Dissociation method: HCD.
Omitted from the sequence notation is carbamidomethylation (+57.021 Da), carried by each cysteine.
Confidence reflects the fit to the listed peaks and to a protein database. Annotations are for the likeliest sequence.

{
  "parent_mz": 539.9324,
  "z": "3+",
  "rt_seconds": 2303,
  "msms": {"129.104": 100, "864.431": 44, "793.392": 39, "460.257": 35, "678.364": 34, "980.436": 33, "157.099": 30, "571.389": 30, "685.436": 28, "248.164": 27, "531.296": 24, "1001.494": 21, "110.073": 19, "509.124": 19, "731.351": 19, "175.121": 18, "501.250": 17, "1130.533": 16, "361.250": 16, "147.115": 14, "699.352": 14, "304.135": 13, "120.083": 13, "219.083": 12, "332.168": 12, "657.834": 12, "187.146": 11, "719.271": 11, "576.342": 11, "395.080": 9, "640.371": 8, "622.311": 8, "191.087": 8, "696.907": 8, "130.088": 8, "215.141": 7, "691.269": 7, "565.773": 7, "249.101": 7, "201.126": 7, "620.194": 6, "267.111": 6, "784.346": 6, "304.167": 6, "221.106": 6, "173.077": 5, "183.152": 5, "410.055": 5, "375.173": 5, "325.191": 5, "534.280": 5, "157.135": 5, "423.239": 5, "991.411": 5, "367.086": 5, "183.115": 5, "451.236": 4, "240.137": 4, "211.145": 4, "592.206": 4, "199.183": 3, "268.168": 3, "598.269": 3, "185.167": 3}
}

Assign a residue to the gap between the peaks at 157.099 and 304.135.
Gap: 147.036 | Match: methionine (M) with oxidation | Residue mass: 147.035

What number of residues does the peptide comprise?
A total of 15 residues.

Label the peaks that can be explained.
y1 (175.121); y2 (304.167); y4 (460.257); y5 (531.296); y6 (678.364); y7 (793.392); y8 (864.431); y9 (1001.494); y9^2+ (501.250); y10 (1130.533); y10^2+ (565.773); y11^2+ (622.311); y12^2+ (657.834); y13^2+ (731.351); b2 (157.099); b3 (304.135); b4 (375.173); y13-CH4SO^2+ (699.352); b3-CH4SO (240.137); a2 (129.104); internal M[+15.9949]A-CO (191.087); internal M[+15.9949]A (219.083); internal EH-H2O (249.101); internal EH (267.111); internal M[+15.9949]AI (332.168); internal AIEH (451.236); Imm-H (110.073); Imm-F (120.083)

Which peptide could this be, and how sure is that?
GVM[+15.9949]AIEHADFAGVER - 0.99

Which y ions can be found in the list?
y1, y2, y4, y5, y6, y7, y8, y9, y10, y11, y12 and y13.

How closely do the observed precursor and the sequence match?
The m/z should be 539.9278 in theory, so the error is +8.4 ppm.